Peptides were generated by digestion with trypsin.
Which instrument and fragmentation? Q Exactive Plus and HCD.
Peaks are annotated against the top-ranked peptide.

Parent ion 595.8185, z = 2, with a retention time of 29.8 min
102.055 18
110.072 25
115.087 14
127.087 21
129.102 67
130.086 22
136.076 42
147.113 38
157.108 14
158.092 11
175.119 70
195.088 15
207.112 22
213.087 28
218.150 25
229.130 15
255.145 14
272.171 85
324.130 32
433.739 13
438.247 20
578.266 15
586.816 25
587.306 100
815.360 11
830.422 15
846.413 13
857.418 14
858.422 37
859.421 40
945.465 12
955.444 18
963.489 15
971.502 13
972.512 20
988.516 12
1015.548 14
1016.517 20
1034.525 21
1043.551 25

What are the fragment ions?
- 175.12: y1
- 963.49: y9
- 1034.53: y10
- 846.41: b8
- 1016.52: b10
- 157.11: y1-18
- 158.09: y1-17
- 229.13: y2-17
- 859.42: y8-17
- 988.52: a10
- 586.82: precursor-18^2+
- 587.31: precursor-17^2+
- 102.06: E immonium

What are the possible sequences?
RASGELMTVAR (very strong, 99%)